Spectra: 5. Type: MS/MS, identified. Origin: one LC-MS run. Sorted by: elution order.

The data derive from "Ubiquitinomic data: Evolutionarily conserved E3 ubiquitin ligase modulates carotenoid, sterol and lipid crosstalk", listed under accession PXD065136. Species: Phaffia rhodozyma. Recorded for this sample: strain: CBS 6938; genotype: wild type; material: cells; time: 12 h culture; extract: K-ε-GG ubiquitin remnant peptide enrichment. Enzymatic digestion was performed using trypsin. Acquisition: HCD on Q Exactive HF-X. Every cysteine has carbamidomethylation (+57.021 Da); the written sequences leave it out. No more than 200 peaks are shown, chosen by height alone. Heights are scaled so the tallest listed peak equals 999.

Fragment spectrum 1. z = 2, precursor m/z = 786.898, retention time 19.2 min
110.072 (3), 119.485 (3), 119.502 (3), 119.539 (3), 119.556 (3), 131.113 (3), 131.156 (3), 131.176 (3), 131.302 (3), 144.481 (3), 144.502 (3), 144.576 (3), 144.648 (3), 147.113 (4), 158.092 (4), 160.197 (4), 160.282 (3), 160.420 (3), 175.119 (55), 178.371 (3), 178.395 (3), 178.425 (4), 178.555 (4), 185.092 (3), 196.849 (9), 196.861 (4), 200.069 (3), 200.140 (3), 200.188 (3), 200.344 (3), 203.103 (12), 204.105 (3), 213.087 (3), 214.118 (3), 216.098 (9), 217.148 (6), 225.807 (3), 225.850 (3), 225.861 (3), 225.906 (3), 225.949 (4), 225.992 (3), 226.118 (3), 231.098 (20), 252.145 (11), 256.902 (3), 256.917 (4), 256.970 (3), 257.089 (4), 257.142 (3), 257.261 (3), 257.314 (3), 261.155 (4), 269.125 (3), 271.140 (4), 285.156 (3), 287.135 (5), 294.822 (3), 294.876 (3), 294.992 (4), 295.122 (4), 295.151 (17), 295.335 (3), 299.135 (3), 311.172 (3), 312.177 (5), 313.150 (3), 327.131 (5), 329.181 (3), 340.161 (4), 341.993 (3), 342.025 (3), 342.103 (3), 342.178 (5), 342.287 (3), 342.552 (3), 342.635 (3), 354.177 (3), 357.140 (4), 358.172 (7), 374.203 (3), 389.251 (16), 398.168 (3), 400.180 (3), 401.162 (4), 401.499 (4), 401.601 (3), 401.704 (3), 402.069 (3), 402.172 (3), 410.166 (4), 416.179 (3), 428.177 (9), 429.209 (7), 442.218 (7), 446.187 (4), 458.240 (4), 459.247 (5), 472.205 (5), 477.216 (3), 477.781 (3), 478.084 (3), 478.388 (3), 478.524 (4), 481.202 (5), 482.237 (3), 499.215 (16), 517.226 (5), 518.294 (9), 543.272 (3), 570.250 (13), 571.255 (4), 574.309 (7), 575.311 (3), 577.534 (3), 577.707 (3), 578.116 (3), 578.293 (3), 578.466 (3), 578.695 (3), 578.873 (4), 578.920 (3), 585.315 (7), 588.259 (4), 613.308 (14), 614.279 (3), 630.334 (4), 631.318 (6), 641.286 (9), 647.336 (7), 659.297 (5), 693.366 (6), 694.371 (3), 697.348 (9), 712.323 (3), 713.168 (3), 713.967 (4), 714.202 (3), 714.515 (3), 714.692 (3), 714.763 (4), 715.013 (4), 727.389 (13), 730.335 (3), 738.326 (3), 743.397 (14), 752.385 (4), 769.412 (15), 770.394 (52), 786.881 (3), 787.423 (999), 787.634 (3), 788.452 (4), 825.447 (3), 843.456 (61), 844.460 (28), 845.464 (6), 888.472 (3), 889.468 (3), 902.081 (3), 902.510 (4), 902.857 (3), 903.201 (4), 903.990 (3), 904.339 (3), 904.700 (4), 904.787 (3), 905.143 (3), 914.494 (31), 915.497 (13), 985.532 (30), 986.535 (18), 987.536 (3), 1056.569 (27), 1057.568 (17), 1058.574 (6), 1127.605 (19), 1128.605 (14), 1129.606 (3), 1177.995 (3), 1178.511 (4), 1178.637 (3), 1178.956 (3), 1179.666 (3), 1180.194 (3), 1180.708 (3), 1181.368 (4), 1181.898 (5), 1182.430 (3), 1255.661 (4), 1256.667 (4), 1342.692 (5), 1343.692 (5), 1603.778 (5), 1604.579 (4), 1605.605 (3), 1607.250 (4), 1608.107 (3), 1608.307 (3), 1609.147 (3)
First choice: TESGAAAAAPVEEK[GG]K (strong)
PTMs: a diglycine remnant of ubiquitin on K14 | Chemical formula: C65H109N19O26
Fragment assignments: [(147.113, "y1"), (203.103, "a2"), (204.105, "a2 isotope"), (213.087, "b2-H2O"), (214.118, "internal-AAA"), (216.098, "internal-SGA"), (231.098, "b2"), (271.140, "internal-GAAA"), (285.156, "internal-AAAA"), (287.135, "internal-SGAA"), (311.172, "internal-AAAP"), (357.140, "b4-H2O"), (389.251, "y2"), (428.177, "b5-H2O"), (446.187, "b5"), (499.215, "b6-H2O"), (517.226, "b6"), (518.294, "y3"), (570.250, "b7-H2O"), (571.255, "b7-H2O isotope"), (588.259, "b7"), (641.286, "b8-H2O"), (647.336, "y4"), (659.297, "b8"), (697.348, "internal-PVEEK[GG]"), (712.323, "b9-H2O"), (730.335, "b9"), (825.447, "y6-H2O"), (843.456, "y6"), (844.460, "y6 isotope"), (845.464, "y6 2nd isotope"), (914.494, "y7"), (915.497, "y7 isotope"), (985.532, "y8"), (986.535, "y8 isotope"), (987.536, "y8 2nd isotope"), (1056.569, "y9"), (1057.568, "y9 isotope"), (1058.574, "y9 2nd isotope"), (1127.605, "y10"), (1128.605, "y10 isotope"), (1129.606, "y10 2nd isotope"), (1255.661, "y12"), (1256.667, "y12 isotope"), (1342.692, "y13"), (1343.692, "y13 isotope")]

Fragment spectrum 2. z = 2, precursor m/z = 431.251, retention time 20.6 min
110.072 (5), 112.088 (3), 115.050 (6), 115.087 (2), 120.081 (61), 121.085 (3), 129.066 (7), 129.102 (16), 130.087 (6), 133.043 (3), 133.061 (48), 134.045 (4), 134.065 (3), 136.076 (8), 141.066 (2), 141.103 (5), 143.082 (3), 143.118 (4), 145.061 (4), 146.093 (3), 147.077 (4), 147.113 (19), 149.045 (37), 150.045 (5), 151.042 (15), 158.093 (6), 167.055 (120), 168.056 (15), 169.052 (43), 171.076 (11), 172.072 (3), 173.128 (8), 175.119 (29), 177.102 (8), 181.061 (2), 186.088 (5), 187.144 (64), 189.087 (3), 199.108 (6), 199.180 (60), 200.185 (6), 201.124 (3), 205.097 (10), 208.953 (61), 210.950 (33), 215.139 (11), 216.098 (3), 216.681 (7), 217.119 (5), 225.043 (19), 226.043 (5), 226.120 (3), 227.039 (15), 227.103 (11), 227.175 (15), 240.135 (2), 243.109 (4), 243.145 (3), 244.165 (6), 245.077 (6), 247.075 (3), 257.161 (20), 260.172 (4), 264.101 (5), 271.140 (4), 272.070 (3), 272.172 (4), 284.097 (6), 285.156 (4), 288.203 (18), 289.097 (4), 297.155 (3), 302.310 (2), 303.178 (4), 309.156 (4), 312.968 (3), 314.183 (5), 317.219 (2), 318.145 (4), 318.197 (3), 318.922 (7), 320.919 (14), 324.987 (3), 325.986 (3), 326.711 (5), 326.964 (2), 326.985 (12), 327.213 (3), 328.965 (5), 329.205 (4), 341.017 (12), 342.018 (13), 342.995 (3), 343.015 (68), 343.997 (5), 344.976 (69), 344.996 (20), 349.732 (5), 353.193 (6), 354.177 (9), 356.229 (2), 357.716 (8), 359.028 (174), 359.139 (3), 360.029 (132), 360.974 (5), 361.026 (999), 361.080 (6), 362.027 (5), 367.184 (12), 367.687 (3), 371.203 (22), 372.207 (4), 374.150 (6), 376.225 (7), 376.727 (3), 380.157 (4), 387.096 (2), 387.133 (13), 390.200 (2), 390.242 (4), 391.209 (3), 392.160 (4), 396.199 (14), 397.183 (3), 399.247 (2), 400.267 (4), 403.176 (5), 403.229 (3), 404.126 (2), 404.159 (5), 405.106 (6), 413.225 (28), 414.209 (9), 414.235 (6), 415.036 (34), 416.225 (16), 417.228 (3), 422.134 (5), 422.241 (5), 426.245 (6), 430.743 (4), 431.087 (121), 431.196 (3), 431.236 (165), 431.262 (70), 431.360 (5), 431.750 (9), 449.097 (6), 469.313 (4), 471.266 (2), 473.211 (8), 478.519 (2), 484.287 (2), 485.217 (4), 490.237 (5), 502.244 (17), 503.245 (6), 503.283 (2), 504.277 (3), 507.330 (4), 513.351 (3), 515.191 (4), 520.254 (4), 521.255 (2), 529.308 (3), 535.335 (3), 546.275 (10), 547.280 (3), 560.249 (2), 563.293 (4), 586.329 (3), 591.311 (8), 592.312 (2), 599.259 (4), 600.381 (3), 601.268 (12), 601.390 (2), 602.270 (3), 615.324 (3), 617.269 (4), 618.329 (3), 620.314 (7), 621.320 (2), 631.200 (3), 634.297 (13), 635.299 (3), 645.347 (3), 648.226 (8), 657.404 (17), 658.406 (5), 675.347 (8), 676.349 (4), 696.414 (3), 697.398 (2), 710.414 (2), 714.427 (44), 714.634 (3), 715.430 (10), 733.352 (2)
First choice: FGGSLRPK (strong)
PTMs: none | Chemical formula: C39H64N12O10
Fragment assignments: [(112.088, "imm. R-NH3"), (120.081, "imm. F"), (121.085, "imm. F isotope"), (129.102, "y1-H2O"), (130.087, "y1-NH3"), (147.113, "y1"), (177.102, "a2"), (205.097, "b2"), (244.165, "y2"), (329.205, "y6²⁺"), (357.716, "y7²⁺"), (400.267, "y3"), (422.241, "precursor-H2O²⁺"), (513.351, "y4"), (600.381, "y5"), (601.390, "y5 isotope"), (618.329, "b6"), (657.404, "y6"), (658.406, "y6 isotope"), (696.414, "y7-H2O"), (697.398, "y7-NH3"), (714.427, "y7"), (715.430, "y7 isotope")]

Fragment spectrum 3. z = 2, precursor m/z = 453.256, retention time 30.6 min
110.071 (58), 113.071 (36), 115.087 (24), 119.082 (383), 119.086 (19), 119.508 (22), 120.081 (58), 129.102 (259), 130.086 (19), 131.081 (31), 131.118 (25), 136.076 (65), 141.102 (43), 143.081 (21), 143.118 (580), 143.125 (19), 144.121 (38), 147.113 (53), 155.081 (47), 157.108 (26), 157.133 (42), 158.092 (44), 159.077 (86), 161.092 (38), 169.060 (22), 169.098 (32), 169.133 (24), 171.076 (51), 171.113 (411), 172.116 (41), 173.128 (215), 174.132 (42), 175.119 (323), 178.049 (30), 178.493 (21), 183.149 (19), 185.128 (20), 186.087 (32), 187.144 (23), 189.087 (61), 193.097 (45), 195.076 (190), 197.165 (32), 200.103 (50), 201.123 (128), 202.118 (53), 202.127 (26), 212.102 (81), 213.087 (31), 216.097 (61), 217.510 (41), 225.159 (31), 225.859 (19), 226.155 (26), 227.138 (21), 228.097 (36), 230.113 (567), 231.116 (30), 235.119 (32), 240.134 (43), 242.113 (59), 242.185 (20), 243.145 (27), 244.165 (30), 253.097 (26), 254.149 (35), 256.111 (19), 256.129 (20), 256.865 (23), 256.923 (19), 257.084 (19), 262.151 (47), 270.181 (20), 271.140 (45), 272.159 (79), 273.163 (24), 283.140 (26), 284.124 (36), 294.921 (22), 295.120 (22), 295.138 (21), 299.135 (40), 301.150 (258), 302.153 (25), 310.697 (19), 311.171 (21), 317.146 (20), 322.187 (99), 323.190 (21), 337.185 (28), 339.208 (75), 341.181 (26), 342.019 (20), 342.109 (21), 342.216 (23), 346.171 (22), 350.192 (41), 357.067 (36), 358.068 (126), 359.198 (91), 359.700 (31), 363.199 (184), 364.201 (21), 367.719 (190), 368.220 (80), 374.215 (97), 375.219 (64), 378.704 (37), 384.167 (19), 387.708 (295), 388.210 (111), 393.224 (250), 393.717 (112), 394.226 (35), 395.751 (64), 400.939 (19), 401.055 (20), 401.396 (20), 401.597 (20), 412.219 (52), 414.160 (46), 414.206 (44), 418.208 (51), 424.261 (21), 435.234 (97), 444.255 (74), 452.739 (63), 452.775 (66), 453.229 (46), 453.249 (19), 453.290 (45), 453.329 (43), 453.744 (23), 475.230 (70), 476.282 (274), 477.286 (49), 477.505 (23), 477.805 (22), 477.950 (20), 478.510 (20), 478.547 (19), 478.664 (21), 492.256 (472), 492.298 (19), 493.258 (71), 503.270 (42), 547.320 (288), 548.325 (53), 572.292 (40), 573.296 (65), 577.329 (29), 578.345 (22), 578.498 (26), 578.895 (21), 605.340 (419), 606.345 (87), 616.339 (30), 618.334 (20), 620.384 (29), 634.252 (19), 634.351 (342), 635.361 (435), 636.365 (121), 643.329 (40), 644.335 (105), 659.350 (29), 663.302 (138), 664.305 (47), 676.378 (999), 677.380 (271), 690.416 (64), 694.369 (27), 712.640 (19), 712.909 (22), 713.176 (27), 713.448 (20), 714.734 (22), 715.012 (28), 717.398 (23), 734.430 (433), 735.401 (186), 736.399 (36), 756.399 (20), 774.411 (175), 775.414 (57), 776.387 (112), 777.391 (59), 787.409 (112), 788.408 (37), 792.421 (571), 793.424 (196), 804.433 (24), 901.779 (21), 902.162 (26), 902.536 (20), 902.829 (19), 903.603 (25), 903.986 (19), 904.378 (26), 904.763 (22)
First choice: IGTSALTSR (very strong)
PTMs: none | Chemical formula: C37H68N12O14
Fragment assignments: [(143.118, "a2"), (144.121, "a2 isotope"), (157.108, "y1-H2O"), (158.092, "y1-NH3"), (171.113, "b2"), (172.116, "b2 isotope"), (175.119, "y1"), (244.165, "a3"), (254.149, "b3-H2O"), (262.151, "y2"), (272.159, "b3"), (273.163, "b3 isotope"), (317.146, "internal-GTSA"), (341.181, "b4-H2O"), (346.171, "y3-NH3"), (363.199, "y3"), (364.201, "y3 isotope"), (387.708, "y8-H2O²⁺"), (388.210, "y8-H2O²⁺ isotope"), (412.219, "b5-H2O"), (444.255, "precursor-H2O²⁺"), (476.282, "y4"), (477.286, "y4 isotope"), (547.320, "y5"), (548.325, "y5 isotope"), (616.339, "y6-H2O"), (634.351, "y6"), (735.401, "y7"), (736.399, "y7 isotope"), (774.411, "y8-H2O"), (775.414, "y8-H2O isotope"), (792.421, "y8"), (793.424, "y8 isotope")]

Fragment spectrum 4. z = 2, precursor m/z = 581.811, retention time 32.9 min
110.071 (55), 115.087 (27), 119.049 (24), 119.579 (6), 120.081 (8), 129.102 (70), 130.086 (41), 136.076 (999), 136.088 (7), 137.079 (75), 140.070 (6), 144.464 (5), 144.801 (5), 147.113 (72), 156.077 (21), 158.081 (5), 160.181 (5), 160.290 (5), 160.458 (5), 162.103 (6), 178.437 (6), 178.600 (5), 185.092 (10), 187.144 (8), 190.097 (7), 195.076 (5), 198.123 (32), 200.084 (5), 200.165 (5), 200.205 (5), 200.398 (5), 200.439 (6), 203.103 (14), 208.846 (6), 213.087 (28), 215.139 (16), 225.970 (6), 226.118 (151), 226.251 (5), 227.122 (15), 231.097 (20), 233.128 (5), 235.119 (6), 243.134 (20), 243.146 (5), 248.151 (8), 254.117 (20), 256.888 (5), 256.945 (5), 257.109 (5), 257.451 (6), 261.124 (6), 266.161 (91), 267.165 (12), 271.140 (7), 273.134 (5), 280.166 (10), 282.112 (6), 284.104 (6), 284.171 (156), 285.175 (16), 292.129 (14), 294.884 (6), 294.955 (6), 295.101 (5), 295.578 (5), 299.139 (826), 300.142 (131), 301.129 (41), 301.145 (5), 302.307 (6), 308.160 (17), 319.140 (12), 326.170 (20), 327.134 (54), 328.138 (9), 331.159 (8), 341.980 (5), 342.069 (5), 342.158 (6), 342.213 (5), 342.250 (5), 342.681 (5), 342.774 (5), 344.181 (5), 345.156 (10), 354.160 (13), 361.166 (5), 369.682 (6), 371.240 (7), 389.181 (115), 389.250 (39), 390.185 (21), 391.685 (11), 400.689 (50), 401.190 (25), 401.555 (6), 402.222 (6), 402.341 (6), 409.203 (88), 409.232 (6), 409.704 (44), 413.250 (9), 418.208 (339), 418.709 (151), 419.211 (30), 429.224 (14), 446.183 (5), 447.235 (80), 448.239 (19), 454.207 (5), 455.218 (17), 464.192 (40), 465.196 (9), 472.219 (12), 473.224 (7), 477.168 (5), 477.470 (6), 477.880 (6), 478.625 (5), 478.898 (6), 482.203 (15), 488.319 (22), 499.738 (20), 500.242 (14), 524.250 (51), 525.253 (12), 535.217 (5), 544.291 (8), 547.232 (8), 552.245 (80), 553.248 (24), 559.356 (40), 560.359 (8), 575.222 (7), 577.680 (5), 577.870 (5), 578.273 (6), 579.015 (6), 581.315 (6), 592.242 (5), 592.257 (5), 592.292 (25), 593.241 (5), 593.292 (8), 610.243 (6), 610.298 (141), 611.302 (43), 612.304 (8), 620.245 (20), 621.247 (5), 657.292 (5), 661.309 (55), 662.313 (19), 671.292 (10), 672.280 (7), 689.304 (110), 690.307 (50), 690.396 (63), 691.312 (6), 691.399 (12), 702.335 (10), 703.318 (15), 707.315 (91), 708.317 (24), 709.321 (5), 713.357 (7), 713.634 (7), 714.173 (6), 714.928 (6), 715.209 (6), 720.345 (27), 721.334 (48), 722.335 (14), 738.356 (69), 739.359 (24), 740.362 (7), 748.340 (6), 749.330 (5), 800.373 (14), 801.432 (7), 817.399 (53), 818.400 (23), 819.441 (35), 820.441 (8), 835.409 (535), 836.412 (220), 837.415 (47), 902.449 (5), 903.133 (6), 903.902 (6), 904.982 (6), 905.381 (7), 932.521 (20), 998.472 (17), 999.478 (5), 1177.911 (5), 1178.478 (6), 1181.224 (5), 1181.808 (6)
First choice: ETLEMAVK[GG]K (strong)
PTMs: a diglycine remnant of ubiquitin on K8 | Chemical formula: C49H87N13O17S
Fragment assignments: [(129.102, "y1-H2O"), (130.086, "y1-NH3"), (147.113, "y1"), (203.103, "a2"), (213.087, "b2-H2O"), (231.097, "b2"), (326.170, "b3-H2O"), (344.181, "b3"), (371.240, "y2-H2O"), (389.250, "y2"), (455.218, "b4-H2O"), (488.319, "y3"), (559.356, "y4"), (560.359, "y4 isotope"), (657.292, "b6-H2O"), (690.396, "y5"), (691.399, "y5 isotope"), (801.432, "y6-H2O"), (819.441, "y6"), (820.441, "y6 isotope"), (932.521, "y7")]
Likely interfering peptide: YYPQYYHK, 2+, precursor 581.27. Ions: y2 284.171, b2 327.134, y3 447.235, b4 552.245, y4 610.298, y5 738.356, y6 835.409, y7 998.472

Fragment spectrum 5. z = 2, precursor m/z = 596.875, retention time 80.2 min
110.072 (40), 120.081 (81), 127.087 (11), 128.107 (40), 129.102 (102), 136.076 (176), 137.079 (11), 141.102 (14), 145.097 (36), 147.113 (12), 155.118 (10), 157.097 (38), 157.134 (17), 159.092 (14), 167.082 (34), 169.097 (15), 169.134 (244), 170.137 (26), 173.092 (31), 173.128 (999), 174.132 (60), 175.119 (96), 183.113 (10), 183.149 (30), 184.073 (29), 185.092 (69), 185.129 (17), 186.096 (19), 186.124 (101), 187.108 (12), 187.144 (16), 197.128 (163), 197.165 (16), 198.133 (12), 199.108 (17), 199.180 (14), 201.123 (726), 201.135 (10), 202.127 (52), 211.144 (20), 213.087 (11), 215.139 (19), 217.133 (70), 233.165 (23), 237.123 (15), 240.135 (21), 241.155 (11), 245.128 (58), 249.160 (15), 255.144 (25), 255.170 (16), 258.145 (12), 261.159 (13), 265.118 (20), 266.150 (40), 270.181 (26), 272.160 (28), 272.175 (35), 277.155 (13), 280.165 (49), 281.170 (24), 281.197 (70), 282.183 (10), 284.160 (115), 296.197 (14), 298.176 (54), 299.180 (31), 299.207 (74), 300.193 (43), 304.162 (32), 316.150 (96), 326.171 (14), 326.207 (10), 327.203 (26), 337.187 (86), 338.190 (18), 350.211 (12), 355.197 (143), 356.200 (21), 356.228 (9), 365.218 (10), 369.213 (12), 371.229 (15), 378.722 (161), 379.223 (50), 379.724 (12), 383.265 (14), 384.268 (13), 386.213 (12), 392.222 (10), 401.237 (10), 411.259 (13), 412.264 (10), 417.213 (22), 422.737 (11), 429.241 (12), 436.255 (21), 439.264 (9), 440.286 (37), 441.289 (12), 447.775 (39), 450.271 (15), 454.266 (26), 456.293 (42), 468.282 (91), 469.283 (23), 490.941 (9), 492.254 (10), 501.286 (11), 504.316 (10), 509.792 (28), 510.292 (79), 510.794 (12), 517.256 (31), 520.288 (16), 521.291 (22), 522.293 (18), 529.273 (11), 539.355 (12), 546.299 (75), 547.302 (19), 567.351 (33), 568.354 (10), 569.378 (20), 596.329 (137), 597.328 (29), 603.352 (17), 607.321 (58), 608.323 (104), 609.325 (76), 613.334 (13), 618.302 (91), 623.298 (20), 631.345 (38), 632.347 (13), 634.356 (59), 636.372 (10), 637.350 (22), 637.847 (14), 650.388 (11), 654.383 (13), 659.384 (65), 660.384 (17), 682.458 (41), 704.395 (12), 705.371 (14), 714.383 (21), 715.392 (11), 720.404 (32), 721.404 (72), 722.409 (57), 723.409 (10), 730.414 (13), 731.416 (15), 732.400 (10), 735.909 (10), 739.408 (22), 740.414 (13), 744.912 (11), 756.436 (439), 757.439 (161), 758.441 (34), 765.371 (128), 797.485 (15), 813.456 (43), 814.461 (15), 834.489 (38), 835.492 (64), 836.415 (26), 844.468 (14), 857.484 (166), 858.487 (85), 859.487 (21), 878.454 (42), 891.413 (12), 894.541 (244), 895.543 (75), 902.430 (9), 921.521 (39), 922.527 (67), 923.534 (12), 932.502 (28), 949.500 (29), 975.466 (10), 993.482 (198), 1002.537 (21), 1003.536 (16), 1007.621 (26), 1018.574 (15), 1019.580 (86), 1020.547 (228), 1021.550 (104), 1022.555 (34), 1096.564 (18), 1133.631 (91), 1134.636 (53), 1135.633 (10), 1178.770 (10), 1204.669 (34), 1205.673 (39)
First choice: GKLPDILPLAR (strong)
PTMs: none | Chemical formula: C55H97N15O14
Fragment assignments: [(169.097, "b2-NH3"), (175.119, "y1"), (186.124, "b2"), (281.197, "b3-H2O"), (282.183, "b3-NH3"), (299.207, "b3"), (439.264, "y4-NH3"), (447.775, "y8²⁺"), (456.293, "y4"), (504.316, "y9²⁺"), (569.378, "y5"), (682.458, "y6"), (797.485, "y7"), (894.541, "y8"), (895.543, "y8 isotope"), (1007.621, "y9")]
Likely interfering peptide: TVDLFTMNPR, 2+, precursor 597.30. Ions: b2 201.123, b3 316.150, y3 386.213, y4 517.256, y5 618.302, y6 765.371, y7 878.454, y8 993.482